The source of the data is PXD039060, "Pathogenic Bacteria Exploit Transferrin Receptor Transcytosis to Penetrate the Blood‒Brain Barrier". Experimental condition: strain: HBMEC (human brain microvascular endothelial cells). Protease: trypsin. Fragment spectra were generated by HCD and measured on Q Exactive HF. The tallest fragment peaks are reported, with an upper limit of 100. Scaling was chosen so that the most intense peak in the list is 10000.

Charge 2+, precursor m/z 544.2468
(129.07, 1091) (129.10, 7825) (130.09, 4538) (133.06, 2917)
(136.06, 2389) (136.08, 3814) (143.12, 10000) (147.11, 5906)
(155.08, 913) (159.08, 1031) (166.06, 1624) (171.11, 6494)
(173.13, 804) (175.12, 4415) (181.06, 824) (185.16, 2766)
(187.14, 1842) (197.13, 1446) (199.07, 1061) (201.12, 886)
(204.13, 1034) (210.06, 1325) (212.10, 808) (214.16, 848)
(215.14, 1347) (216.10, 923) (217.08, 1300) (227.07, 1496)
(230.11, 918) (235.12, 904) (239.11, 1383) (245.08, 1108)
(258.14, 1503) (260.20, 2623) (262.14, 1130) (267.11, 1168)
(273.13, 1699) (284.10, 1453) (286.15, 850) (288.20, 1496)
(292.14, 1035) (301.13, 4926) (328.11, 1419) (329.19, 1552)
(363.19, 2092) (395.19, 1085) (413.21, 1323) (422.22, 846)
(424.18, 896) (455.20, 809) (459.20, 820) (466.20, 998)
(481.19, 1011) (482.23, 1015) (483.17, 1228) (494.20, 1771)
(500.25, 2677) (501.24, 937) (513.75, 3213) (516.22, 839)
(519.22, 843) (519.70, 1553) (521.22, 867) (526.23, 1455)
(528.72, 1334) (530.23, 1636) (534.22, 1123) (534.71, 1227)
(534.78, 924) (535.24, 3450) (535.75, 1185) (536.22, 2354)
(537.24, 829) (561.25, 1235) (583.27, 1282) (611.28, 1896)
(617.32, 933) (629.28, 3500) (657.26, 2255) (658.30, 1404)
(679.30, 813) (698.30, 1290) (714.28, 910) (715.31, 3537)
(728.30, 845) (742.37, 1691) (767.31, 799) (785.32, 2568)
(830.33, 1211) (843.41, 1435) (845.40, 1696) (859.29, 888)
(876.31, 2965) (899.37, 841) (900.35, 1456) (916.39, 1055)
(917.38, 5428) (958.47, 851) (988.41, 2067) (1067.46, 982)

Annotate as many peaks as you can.
- y1-H2O, 129.10
- y1-NH3, 130.09
- y1, 147.11
- a2, 217.08
- b2-H2O, 227.07
- b2, 245.08
- y2, 262.14
- b3-H2O, 328.11
- y3, 363.19
- y7-H2O++, 413.21
- y7++, 422.22
- y4-H2O, 482.23
- y4, 500.25
- precursor-H2O++, 535.24
- y5-H2O, 611.28
- y5, 629.28
- y6, 742.37
- y7, 843.41

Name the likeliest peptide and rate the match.
EDTLEHTDK (90%)

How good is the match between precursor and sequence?
Compared with the calculated m/z (544.2487), the error amounts to -3.6 ppm.

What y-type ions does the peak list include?
y1, y2, y3, y4, y5, y6 and y7.